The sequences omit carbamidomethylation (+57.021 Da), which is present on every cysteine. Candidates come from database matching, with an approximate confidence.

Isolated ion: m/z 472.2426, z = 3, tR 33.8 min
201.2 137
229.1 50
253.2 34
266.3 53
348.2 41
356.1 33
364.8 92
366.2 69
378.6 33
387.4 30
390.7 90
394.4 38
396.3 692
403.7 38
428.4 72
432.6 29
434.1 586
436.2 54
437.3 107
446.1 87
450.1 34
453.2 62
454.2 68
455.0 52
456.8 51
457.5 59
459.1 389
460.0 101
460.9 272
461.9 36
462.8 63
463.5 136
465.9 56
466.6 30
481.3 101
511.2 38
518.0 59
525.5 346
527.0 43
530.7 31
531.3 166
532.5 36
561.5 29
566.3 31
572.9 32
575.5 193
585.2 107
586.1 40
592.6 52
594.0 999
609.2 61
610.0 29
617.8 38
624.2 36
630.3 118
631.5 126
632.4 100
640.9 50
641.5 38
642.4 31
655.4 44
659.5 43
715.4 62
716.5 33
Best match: DLHDQFQHQLK(+6)
Estimated confidence: 99%
Calculated monoisotopic mass: 1413.7096 Da
Bonds covered: 8 of 10
Protein's organism: Mus musculus
Observed mass: 1413.706 Da
Peak labels: y9^2 at 594.0 | y9^3 at 396.3 | y10^3 at 434.1 | y8^2 at 525.5 | b9^2 at 575.5 | y4 at 531.3 | a2 at 201.2 | b4 at 481.3 | b3 at 366.2 | b5 at 609.2 | b2 at 229.1 | y5 at 659.5 | y4 M+1 at 532.5 | b5 M+1 at 610.0

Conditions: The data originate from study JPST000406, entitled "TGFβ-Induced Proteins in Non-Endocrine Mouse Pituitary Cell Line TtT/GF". Organism: Mus musculus. Experimental condition: strain: TtT/GF; material: cultured cells; silac mix: vehicle (light) and TGFβ (heavy); fraction: fraction 13. Peptides were generated by digestion with trypsin. Measured on LTQ Orbitrap. Expect fragment mass errors of up to 0.5 m/z.